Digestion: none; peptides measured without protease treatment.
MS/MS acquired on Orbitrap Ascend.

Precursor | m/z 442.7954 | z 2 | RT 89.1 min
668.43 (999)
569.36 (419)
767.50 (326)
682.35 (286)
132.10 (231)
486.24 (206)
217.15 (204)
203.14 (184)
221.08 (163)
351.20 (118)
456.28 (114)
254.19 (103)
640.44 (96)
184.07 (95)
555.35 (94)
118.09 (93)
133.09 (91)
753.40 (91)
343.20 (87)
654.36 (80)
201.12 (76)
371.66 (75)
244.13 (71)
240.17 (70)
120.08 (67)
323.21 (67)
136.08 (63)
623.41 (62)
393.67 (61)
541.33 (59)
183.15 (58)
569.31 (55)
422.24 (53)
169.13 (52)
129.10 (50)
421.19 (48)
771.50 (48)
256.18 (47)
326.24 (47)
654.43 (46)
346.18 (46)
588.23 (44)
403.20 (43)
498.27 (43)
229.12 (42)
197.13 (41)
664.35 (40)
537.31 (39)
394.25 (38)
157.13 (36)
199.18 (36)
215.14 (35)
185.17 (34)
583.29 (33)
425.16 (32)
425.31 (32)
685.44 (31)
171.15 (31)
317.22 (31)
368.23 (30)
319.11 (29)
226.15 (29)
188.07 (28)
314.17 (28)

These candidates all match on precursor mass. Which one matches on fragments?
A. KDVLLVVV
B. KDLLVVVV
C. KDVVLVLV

A; KDVLLVVV. Looking at matched b and y ions, we get 8 for A, 6 for B and 6 for C.

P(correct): 0.99
Fragment assignments:
118.09,y1
217.15,y2
244.13,b2
326.24,VLL internal
343.20,b3
425.31,VLLV internal
456.28,b4
569.36,b5
640.44,a6
668.43,b6
767.50,b7